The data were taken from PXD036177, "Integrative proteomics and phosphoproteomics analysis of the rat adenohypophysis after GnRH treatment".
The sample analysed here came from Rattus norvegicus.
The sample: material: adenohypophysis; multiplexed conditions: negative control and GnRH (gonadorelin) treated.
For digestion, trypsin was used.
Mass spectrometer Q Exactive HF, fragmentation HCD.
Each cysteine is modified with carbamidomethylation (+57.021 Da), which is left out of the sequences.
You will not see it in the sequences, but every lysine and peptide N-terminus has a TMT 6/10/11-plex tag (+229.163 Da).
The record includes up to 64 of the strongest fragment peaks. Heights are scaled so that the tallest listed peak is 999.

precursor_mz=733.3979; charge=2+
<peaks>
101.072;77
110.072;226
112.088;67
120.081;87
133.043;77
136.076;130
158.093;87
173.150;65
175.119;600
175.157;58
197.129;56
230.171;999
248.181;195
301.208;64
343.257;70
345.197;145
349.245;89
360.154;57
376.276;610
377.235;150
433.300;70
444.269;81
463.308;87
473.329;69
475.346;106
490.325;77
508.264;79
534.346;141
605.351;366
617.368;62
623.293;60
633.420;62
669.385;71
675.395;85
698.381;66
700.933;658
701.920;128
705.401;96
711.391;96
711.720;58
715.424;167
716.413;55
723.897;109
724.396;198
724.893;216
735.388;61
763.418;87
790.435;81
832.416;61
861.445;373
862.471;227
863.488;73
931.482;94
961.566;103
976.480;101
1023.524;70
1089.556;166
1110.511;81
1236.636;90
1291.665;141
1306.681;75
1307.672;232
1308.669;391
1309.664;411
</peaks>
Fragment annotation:
101.072,Q immonium
112.088,R-NH3 immonium
120.081,F immonium
158.093,y(1)-NH3
175.119,y(1)
230.171,intact tag
349.245,a(1)
360.154,y(3)-NH3
377.235,b(1)
490.325,b(2)
605.351,b(3)
724.396,prec-H2O++
724.893,prec-NH3++
763.418,b(5)
861.445,y(8)
862.471,b(6)
961.566,b(7)
976.480,y(9)
1089.556,y(10)
1291.665,b(10)
Best hit: FLDTGVVQSDR [99%]
Error: +2.5 ppm
Observed mass: 1464.781 Da